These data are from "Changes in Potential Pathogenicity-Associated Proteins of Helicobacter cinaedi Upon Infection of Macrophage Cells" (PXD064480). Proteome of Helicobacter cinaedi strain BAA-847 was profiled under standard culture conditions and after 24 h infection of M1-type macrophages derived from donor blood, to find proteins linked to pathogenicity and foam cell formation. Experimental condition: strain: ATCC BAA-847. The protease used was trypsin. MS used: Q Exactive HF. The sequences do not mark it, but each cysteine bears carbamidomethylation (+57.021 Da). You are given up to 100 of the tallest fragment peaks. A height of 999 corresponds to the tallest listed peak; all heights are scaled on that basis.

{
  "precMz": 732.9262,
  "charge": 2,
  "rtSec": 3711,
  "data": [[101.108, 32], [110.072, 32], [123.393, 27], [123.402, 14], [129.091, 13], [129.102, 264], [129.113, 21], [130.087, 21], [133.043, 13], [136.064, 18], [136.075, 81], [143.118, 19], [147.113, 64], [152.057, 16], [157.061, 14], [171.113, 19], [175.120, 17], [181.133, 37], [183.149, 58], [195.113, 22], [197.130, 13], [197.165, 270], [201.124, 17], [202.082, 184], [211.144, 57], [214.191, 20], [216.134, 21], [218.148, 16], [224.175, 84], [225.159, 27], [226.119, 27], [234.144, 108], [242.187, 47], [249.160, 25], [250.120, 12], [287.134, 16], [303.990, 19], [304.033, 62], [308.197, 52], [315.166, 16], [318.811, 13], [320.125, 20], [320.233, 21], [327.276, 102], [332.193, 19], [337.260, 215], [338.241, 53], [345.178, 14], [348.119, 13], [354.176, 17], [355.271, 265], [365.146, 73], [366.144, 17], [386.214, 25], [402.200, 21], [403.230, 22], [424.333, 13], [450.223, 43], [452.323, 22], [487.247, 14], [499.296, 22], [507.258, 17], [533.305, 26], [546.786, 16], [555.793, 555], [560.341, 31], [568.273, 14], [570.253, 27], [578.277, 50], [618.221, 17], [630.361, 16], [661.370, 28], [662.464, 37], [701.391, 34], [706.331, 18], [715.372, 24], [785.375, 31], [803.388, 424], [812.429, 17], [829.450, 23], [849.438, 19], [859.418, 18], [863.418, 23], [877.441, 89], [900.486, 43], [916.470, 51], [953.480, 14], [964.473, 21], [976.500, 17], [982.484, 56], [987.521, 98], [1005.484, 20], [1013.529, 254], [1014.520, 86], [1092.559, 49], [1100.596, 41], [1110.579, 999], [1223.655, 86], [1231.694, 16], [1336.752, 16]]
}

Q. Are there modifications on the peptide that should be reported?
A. No modifications to list.

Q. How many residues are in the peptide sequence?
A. 14 amino acid residues.

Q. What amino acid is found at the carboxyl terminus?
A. Lysine (K).

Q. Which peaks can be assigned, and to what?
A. 147.113 y1; 234.144 y2; 450.223 y4; 578.277 y6; 706.331 y7; 803.388 y8; 402.200 y8++; 916.470 y9; 1013.529 y10; 507.258 y10++; 1110.579 y11; 555.793 y11++; 1223.655 y12; 1336.752 y13; 242.187 b2; 355.271 b3; 452.323 b4; 662.464 b6; 1231.694 b12; 129.102 y1-H2O; 130.087 y1-NH3; 216.134 y2-H2O; 345.178 y3-H2O; 785.375 y8-H2O; 1092.559 y11-H2O; 546.786 y11-H2O++; 224.175 b2-H2O; 225.159 b2-NH3; 337.260 b3-H2O; 338.241 b3-NH3; 101.108 a1; 214.191 a2; 327.276 a3; 183.149 int(LP-CO); 195.113 int(PP); 211.144 int(LP); 226.119 int(PQ); 308.197 int(LPP); 354.176 int(PQGA); 533.305 int(PPLPQ); 570.253 int(PQGASE)

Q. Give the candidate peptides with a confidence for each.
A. KLLPPLPQGASESK
Confidence: high, 99%
Competing matches: none close
Probably co-isolated: SNYLSAQANLANAK [z=2] - 202.082 b2; 218.148 y2; 332.193 y3; 365.146 b3; 403.230 y4; 701.391 y7; 829.450 y8; 900.486 y9; 987.521 y10